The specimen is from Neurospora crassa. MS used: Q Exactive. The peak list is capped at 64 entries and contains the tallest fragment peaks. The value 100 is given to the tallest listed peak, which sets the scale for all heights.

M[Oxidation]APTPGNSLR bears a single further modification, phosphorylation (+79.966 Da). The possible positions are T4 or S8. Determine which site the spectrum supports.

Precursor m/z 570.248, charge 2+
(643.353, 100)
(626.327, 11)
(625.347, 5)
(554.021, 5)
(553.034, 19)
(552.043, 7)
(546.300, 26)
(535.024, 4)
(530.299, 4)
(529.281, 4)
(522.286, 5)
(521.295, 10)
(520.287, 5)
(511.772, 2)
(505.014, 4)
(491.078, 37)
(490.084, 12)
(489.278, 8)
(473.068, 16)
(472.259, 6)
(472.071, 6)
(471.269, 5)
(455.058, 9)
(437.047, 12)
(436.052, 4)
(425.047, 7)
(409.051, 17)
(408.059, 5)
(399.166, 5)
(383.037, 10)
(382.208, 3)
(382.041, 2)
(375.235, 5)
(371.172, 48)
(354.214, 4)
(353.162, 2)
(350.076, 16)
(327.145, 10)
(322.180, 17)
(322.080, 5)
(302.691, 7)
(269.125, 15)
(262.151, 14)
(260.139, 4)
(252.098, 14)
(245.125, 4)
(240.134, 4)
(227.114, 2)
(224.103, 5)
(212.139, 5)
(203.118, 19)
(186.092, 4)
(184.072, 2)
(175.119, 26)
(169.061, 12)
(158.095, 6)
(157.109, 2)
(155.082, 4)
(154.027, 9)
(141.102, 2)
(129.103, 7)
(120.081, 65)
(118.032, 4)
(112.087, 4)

site: T4 | peptide: M[Oxidation]APT[Phospho]PGNSLR. There is a fit between y6(2+) at 322.180, y5 at 546.300 and y6 at 643.353 and T4, and none between y6(2+) at 322.180, y5 at 546.300 and y6 at 643.353 and S8.

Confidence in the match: 0.98
Explained peaks:
112.087,Imm-R-NH3
155.082,b2-CH4SO
157.109,y1-H2O
158.095,y1-NH3
175.119,y1
269.125,internal PGN
322.180,y6(2+)
375.235,y3
399.166,b4-H3PO4
471.269,y4-H2O
489.278,y4
546.300,y5
625.347,y6-H2O
626.327,y6-NH3
643.353,y6